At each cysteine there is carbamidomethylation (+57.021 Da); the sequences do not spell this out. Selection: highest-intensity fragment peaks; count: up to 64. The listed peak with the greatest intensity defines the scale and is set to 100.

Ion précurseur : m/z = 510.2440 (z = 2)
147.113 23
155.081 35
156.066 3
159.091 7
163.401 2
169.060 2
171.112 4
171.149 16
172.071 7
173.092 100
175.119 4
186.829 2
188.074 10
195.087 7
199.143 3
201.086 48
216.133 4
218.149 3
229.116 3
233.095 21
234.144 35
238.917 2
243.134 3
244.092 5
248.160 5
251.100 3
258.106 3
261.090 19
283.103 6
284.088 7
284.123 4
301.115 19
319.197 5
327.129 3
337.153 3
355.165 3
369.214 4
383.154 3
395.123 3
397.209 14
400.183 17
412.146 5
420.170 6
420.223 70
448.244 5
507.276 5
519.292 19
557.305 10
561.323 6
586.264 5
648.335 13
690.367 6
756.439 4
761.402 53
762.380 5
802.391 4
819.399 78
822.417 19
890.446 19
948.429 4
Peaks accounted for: 147.113: y1, 234.144: y2, 420.223: y3, 519.292: y4, 648.335: y5, 762.380: y6, 819.399: y7, 201.086: b2, 258.106: b3, 216.133: y2-H2O, 173.092: a2, 172.071: internal GN, 229.116: internal EV, 244.092: internal NE, 283.103: internal EGN-H2O, 301.115: internal EGN, 400.183: internal GNEV, 159.091: W immonium
Sequence: AEGNEVWSK, almost certain
Mods: none
Theoretical neutral mass: 1018.4720 Da
Bond coverage: 7 of 8
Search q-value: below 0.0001
Protein match: Uncharacterized protein (Bd2680, Q6MJT8)
Protein positions: 12-20
Order not fixed by the main ion series: A1-E2

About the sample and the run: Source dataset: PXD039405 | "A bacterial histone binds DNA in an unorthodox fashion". The study tests whether the histone-fold protein Bd0055 is an abundant chromatin component in the predatory bacterium Bdellovibrio bacteriovorus. Label-free proteomics was done on whole cell extracts of attack-phase cells and on sucrose-gradient fractions (soluble top fraction versus nucleoid fraction) to measure protein abundance and nucleoid enrichment. This deposit holds whole cell extract runs and top-fraction runs, each in duplicate. Experimental condition: organism: Bdellovibrio bacteriovorus; material: cells; extract: whole cell extract; method: Q Exactive, HCD, 120 min gradient. The protease here was trypsin. Spectra were acquired by HCD fragmentation.